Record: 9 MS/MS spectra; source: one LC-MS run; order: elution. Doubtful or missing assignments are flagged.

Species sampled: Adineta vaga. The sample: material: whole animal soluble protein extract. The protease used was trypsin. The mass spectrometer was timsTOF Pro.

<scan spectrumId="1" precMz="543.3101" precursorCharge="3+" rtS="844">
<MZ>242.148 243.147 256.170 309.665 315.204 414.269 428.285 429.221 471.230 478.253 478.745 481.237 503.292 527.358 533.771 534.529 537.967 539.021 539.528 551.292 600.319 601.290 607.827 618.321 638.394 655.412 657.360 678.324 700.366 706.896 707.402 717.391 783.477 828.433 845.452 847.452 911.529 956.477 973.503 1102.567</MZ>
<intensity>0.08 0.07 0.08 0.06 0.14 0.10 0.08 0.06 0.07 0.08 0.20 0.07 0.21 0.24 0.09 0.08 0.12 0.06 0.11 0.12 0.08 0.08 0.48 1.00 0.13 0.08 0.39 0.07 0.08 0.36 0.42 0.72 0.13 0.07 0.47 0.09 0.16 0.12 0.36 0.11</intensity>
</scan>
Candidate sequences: unknown
Observed mass: 1626.908 Da

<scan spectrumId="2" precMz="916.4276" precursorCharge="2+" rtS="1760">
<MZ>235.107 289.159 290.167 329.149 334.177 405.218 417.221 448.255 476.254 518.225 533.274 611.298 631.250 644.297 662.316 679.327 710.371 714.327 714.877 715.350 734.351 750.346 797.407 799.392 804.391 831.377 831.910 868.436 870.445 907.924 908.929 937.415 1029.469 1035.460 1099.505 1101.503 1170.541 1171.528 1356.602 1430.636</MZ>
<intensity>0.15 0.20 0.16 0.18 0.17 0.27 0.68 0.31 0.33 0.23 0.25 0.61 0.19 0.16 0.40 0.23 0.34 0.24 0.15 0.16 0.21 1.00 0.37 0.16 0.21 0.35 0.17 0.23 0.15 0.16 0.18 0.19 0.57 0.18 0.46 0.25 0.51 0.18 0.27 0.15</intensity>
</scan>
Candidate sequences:
- GLYAAGEAAC(+57.02)ASVH(+57.02)GANR (confidence 0.75)
Observed mass: 1830.841 Da
Peak annotations: 289.159 [y2+], 417.221 [y4+], 611.298 [y5+], 710.371 [y6+], 797.407 [y7+], 868.436 [y8+], 1099.505 [y10+], 1170.541 [y11+], 1356.602 [y13+], 714.327 [y14++], 831.377 [y16++], 334.177 [b3+], 405.218 [b4+], 476.254 [b5+], 533.274 [b6+], 662.316 [b7+], 804.391 [b9+], 1035.460 [b11+], 644.297 [b7-H2O+], 715.350 [b8-H2O+], 448.255 [a5+], 907.924 [precursor-NH3++], 235.107 [internal-YA], 329.149 [internal-AAGE]

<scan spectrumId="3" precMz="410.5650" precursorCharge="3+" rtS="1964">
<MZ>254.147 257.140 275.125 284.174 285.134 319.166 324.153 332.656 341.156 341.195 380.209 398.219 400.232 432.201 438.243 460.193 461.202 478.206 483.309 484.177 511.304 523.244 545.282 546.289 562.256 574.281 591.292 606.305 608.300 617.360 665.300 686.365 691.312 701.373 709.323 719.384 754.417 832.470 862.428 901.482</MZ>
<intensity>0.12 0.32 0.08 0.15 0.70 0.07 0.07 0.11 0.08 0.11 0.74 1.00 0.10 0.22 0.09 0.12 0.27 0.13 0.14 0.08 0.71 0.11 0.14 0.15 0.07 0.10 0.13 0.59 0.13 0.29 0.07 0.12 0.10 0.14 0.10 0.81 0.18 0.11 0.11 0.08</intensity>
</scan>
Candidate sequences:
- HFIILD(-18.01)APGHK (confidence 0.90)
Modified residues: dehydration on D6; Calculated mass: 1228.6717 Da; Bond coverage: 7 of 10; Observed mass: 1228.673 Da
Peak annotations: 284.174 [y2+], 341.195 [y3+], 438.243 [y4+], 606.305 [y6+], 719.384 [y7+], 832.470 [y8+], 285.134 [b2+], 398.219 [b3+], 511.304 [b4+], 701.373 [y7-H2O+], 380.209 [b3-H2O+], 257.140 [a2+], 483.309 [a4+]

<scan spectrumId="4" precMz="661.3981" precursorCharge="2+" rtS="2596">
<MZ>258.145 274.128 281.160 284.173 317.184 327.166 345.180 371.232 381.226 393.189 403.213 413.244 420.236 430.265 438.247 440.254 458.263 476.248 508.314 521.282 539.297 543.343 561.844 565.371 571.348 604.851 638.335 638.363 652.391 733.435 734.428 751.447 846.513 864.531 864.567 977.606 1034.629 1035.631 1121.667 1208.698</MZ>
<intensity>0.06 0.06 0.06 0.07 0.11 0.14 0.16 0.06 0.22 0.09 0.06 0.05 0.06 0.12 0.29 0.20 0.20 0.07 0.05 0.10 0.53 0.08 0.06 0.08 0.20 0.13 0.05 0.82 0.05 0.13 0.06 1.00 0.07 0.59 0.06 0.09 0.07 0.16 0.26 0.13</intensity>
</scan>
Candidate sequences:
- LSSGLLLVTGPHK (confidence 0.99)
Modified residues: none; Calculated mass: 1320.7765 Da; Bond coverage: 11 of 12; Observed mass: 1320.782 Da
Peak annotations: 284.173 [y2+], 381.226 [y3+], 438.247 [y4+], 539.297 [y5+], 638.363 [y6+], 751.447 [y7+], 864.531 [y8+], 977.606 [y9+], 1034.629 [y10+], 1121.667 [y11+], 1208.698 [y12+], 604.851 [y12++], 345.180 [b4+], 458.263 [b5+], 571.348 [b6+], 420.236 [y4-H2O+], 521.282 [y5-H2O+], 733.435 [y7-H2O+], 734.428 [y7-NH3+], 846.513 [y8-H2O+], 327.166 [b4-H2O+], 440.254 [b5-H2O+], 317.184 [a4+], 430.265 [a5+], 652.391 [precursor-H2O++], 258.145 [internal-SGL], 371.232 [internal-SGLL], 393.189 [internal-TGPH]

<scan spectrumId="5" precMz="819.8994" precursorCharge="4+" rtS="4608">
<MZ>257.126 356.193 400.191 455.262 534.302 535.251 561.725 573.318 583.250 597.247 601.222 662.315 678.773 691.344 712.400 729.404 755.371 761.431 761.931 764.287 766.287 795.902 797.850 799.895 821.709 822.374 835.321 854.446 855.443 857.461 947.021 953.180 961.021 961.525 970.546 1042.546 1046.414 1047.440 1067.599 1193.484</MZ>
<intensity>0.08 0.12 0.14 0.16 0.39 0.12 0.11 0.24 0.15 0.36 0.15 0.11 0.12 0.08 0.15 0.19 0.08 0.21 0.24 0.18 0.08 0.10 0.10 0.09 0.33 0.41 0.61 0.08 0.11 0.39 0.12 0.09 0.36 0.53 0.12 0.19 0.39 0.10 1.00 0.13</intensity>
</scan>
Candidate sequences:
- GGSMHMYAPNFYGGN(+0.98)GIVGAQVPLGAGVAFAHK (confidence 0.75)
- GGSMHMYAPNFYGGNGIVGAQ(+0.98)VPLGAGVAFAHK (confidence 0.10)
Localization is not certain.
Observed mass: 3275.568 Da
Peak annotations under the best match: 573.318 [y5+], 729.404 [y7+], 857.461 [y9+], 970.546 [y10+], 1067.599 [y11+], 534.302 [y11++], 761.431 [y16++], 961.021 [y21++], 1042.546 [y22++], 601.222 [b6+], 764.287 [b7+], 835.321 [b8+], 1046.414 [b10+], 1193.484 [b11+], 597.247 [b11++], 678.773 [b12++], 1047.440 [b21-NH3++], 257.126 [internal-GAQ], 356.193 [internal-VGAQ], 761.931 [y16++ M+1], 961.525 [y21++ M+1]

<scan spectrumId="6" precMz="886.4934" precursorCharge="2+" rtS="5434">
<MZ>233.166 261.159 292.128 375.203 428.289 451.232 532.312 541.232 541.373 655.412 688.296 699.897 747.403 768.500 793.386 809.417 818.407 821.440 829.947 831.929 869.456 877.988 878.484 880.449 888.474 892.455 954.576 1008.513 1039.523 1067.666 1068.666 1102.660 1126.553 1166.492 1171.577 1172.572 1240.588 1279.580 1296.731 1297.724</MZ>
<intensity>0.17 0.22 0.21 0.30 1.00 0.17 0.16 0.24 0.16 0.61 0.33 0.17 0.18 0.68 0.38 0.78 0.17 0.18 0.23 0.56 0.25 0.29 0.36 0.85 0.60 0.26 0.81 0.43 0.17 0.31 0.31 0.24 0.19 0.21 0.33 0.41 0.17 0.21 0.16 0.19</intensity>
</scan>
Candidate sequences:
- IFNTN(+0.98)NLWINLPAIK (confidence 0.65)
- IFNTNN(+0.98)LWINLPAIK (confidence 0.35)
Localization is not certain.
Observed mass: 1770.972 Da
Peak annotations under the best match: 428.289 [y4+], 541.373 [y5+], 655.412 [y6+], 768.500 [y7+], 954.576 [y8+], 1067.666 [y9+], 1296.731 [y11+], 829.947 [y14++], 261.159 [b2+], 375.203 [b3+], 818.407 [b7+], 747.403 [y13-H2O++], 821.440 [y14-NH3++], 688.296 [b6-NH3+], 233.166 [a2+], 877.988 [precursor-NH3++], 878.484 [precursor-NH3++ M+1], 1068.666 [y9+ M+1], 1297.724 [y11+ M+1]

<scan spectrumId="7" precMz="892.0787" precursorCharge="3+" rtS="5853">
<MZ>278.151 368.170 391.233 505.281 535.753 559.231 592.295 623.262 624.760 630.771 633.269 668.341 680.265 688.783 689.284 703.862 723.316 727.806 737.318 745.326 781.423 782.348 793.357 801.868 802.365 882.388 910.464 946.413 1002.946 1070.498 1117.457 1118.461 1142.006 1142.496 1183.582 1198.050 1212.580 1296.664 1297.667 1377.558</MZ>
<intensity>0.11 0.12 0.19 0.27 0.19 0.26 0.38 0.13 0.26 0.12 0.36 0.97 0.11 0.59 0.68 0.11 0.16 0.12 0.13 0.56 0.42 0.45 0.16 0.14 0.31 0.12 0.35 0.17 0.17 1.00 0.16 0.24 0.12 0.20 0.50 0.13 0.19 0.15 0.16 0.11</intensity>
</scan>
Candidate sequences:
- MVHN(+0.98)GIEYGDM(+15.99)QLIC(+57.02)EVYNIMK (confidence 0.40)
- MVHN(+0.98)GIEYGDMQLIC(+57.02)EVYNIM(+15.99)K (confidence 0.15)
Localization is not certain.
Observed mass: 2673.214 Da
Peak annotations under the best match: 278.151 [y2+], 391.233 [y3+], 505.281 [y4+], 668.341 [y5+], 368.170 [b3+], 782.348 [b7+], 1117.457 [b10+], 559.231 [b10++], 1142.496 [b19++], 1002.946 [y16-NH3++]

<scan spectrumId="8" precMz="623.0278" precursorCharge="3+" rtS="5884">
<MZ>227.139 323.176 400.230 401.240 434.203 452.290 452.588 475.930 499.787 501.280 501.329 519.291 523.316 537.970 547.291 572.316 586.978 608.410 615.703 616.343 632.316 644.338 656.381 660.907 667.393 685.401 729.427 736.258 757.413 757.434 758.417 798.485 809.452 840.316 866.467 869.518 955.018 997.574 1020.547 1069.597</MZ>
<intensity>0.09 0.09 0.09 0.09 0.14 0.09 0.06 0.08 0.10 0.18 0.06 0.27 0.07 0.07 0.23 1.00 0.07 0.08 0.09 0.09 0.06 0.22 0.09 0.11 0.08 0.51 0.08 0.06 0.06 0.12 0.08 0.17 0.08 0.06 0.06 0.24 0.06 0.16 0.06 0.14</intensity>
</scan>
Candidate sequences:
- TGAFGLPILQALLASPQR(+14.02) (confidence 0.60)
Observed mass: 1866.062 Da
Peak annotations: 501.280 [y4+], 572.316 [y5+], 685.401 [y6+], 798.485 [y7+], 869.518 [y8+], 997.574 [y9+], 660.907 [y12++], 434.203 [b5+], 547.291 [b6+], 644.338 [b7+], 757.434 [b8+], 1069.597 [b11+], 667.393 [y6-H2O+], 519.291 [a6+], 616.343 [a7+], 729.427 [a8+], 452.290 [internal-PILQ]

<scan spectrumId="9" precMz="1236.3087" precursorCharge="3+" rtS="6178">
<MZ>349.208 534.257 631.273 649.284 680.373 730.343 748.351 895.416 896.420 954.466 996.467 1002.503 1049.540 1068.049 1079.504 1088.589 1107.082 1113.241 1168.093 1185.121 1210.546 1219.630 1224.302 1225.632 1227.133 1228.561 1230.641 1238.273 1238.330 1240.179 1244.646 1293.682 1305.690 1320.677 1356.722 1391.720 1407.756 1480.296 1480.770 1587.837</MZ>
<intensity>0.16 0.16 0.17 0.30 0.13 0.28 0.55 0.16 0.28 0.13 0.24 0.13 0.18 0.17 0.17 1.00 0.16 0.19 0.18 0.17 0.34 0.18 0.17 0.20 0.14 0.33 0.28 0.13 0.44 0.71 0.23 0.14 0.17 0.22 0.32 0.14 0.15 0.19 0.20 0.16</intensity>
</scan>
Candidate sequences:
- EQIYDVFTTMPQNIQVILLS(-18.01)ATMPSDVLEVTTK (confidence 0.35)
Observed mass: 3705.904 Da
Peak annotations: 349.208 [y3+], 1088.589 [y10+], 1219.630 [y11+], 1320.677 [y12+], 1391.720 [y13+], 1240.179 [y23++], 1305.690 [y24++], 1480.296 [y27++], 534.257 [b4+], 649.284 [b5+], 748.351 [b6+], 895.416 [b7+], 996.467 [b8+], 1228.561 [b10+], 631.273 [b5-H2O+], 730.343 [b6-H2O+], 1079.504 [b9-H2O+], 1210.546 [b10-H2O+], 1230.641 [precursor-NH3+++], 680.373 [internal-PQNIQV]